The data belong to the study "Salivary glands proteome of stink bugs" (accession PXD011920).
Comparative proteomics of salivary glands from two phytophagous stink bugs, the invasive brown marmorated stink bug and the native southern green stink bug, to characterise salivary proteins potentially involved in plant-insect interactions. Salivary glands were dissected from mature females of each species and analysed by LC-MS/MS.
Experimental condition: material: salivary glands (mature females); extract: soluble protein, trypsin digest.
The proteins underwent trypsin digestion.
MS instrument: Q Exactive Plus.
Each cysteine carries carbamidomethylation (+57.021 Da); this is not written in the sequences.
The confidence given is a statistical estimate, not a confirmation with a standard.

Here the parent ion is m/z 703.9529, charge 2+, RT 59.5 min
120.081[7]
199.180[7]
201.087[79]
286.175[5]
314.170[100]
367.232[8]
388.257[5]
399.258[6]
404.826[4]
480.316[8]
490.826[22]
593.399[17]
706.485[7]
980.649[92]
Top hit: AELIPGIVILLQK
Estimated confidence: high
Modified residues: none; Formula: C67H119N15O17; Calculated mass: 1405.8908 Da; Error: +0.3 ppm; Bonds covered: 4 of 12; Precursor neutral mass: 1405.891 Da; Stretches of unproven order: A1-E2, P5-L10, L11-K13
Assigned peaks:
y3+: 388.257
y9+: 980.649
y9++: 490.826
b2+: 201.087
b3+: 314.170
a3+: 286.175
internal PGIV: 367.232
internal PGIVI: 480.316
internal PGIVIL: 593.399